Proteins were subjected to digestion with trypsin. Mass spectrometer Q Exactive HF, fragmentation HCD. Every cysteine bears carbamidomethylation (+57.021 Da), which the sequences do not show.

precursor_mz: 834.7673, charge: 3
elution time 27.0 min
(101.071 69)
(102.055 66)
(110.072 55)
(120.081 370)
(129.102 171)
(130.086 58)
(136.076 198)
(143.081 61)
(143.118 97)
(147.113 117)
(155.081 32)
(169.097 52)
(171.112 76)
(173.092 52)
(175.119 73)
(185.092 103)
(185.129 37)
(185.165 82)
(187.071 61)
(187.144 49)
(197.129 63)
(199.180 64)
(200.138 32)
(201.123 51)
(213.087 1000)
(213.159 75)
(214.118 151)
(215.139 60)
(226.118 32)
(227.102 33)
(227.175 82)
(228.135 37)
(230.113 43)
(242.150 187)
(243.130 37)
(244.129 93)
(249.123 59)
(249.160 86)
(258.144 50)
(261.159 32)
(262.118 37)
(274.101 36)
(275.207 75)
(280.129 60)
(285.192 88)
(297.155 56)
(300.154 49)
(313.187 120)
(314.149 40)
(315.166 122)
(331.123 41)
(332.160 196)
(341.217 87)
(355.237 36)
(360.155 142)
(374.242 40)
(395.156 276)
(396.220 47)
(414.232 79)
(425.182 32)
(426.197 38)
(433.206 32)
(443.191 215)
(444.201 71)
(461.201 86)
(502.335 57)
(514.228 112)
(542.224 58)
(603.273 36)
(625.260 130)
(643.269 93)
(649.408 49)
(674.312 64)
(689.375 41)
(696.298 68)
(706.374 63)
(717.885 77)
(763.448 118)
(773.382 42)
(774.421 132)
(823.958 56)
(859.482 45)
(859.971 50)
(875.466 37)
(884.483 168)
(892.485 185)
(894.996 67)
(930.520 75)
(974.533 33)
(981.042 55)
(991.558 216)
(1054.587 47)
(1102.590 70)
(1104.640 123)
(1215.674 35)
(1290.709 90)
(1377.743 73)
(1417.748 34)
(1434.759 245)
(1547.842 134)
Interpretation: [-17.0265]-QAPDFTAAAVLGSGEIVENFNLKK
Match confidence: 99%
PTMs: cyclisation to pyroglutamate on the N-terminus | Formula: C113H176N28O36 | Calculated mass: 2501.2802 Da | Precursor error: -0.1 ppm | Intensity explained: 55% | Cleavages seen: 19 of 23 | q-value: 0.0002 | Residues the ladder does not order: Q1-P3, G14-E15, N21-L22
Annotated peaks: 147.11 y1, 275.21 y2, 502.34 y4, 649.41 y5, 763.45 y6, 892.49 y7, 991.56 y8, 1104.64 y9, 1290.71 y11, 1377.74 y12, 689.38 y12++, 1434.76 y13, 717.89 y13++, 1547.84 y14, 774.42 y14++, 823.96 y15++, 859.48 y16++, 895.00 y17++, 930.52 y18++, 981.04 y19++, 1054.59 y20++, 280.13 b3, 395.16 b4, 542.22 b5, 643.27 b6, 129.10 y1-H2O, 130.09 y1-NH3, 875.47 y7-NH3, 974.53 y8-NH3, 1215.67 y10-H2O, 1417.75 y13-NH3, 262.12 b3-H2O, 625.26 b6-H2O, 696.30 b7-H2O, 155.08 a2, 514.23 a5, 214.12 internal AAA, 226.12 internal TAA-H2O, 242.15 internal AAV, 244.13 internal TAA, 258.14 internal LGS, 274.10 internal SGE, 300.15 internal GEI, 313.19 internal AAAV, 315.17 internal TAAA, 331.12 internal GSGE, 341.22 internal AVLG, 355.24 internal AAVL, 360.16 internal PDF, 461.20 internal PDFT, 101.07 Imm-Q, 102.06 Imm-E, 120.08 Imm-F